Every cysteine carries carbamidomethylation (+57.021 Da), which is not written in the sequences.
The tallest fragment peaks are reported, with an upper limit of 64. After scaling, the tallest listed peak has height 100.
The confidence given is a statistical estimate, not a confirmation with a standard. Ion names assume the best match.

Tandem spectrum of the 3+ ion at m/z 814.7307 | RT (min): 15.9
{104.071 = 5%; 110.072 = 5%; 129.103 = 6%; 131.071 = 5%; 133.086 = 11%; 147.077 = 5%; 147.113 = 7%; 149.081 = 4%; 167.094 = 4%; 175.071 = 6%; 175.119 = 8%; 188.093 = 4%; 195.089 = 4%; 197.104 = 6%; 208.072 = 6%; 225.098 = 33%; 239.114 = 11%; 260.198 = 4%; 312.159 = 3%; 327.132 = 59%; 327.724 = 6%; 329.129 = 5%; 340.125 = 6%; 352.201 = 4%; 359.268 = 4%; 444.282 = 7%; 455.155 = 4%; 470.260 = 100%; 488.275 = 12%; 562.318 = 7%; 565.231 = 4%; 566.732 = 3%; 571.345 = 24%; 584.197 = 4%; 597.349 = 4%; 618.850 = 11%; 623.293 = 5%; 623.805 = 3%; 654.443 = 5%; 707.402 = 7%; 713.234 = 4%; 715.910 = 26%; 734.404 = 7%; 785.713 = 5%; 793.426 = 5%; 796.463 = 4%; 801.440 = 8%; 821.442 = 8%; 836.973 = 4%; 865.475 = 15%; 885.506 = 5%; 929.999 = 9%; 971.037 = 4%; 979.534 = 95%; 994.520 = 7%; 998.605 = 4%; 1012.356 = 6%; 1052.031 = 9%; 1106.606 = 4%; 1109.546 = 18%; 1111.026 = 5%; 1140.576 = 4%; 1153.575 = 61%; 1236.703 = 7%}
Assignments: y1 +R 175.119, y5 654.443, y5++ 327.724, y9++ 562.318, y10 +I 1236.703, y10++ 618.850, y12++ +PP 715.910, y14++ +GN 801.440, y15++ +A 836.973, y16++ +G 865.475, y17++ +E 929.999, y18++ +E 994.520, y19++ +D 1052.031, y20++ +D 1109.546, y21+++ +H 785.713, b2 +SH 225.098, b3 +D 340.125, b4 +D 455.155, b5 +E 584.197, b6 +E 713.234, b10 1012.356, y9-NH3 1106.606, y12-NH3++ 707.402, a2 197.104, immonium H 110.072
First choice: SHDDEEGAGNPPIPEQDRPLLR
ID confidence: strong, 90%
Calculated mass: 2441.1571 Da; Precursor error: +5.4 ppm; Source protein: Rho GTPase-activating protein 36 (ARHGAP36, Q6ZRI8); Position in protein: 510-531; Protein's organism: Homo sapiens; Observed mass: 2441.170 Da

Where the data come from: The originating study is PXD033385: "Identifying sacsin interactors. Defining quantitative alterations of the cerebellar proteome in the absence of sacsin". The study's record names Homo sapiens and Mus musculus. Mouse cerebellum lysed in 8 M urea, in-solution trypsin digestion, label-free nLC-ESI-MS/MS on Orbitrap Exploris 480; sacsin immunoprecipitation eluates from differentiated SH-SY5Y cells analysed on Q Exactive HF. Proteolytic enzyme: trypsin. Spectra were acquired by HCD fragmentation.